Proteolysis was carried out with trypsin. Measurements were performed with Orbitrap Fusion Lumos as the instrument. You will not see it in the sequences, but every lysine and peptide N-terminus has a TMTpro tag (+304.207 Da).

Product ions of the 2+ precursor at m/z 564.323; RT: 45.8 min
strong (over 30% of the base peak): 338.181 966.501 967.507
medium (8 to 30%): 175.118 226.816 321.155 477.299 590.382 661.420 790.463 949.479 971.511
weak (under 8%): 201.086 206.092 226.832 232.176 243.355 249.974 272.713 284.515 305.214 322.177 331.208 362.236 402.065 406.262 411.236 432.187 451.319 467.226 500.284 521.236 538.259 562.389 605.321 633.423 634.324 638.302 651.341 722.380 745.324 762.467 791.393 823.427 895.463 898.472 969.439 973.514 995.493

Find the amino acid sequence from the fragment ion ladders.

A precursor at m/z 564.323 with charge 2+ means a neutral mass of 1126.631 Da.

y series read C-terminus first; origin at water plus a proton (19.018):
y1 175.118: +156.100 = R
y2 338.181: +163.063 = Y
y3 467.226: +129.045 = perhaps E
y4 538.259: +71.033 = A
y5 651.341: +113.082 = L/I
y6 722.380: +71.039 = A
Remaining mass between the last y ion and MH+: 405.26 = T with the terminal +304.21

b series | from N-terminus | start H+ (1.007):
b1 406.262: +405.255 = T with the terminal +304.21
b2 477.299: +71.037 = A
b3 590.382: +113.083 = L/I
b4 661.420: +71.038 = A
b5 790.463: +129.043 = perhaps E
MH+ - H2O - last b ion: 319.17 = tentatively R + Y, order unknown

Combined: TALA{129.043}YR. These steps give only the mass of each gap. L stands for leucine or isoleucine, which have the same mass.

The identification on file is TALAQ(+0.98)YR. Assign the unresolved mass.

- Q(+0.98): calculated 129.043, observed 129.043
Its calculated mass is 1126.631 Da, and the precursor gives 1126.631.

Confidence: secure, 99%
Assigned peaks: 338.181 is y2, 790.463 is b5, 175.118 is y1, 661.420 is b4, 590.382 is b3, 321.155 is y2-17, 477.299 is b2, 406.262 is b1, 722.380 is y6, 762.467 is a5, 305.214 is intact tag, 538.259 is y4, 562.389 is a3, 651.341 is y5, 467.226 is y3, 521.236 is y4-17, 633.423 is a4, 634.324 is y5-17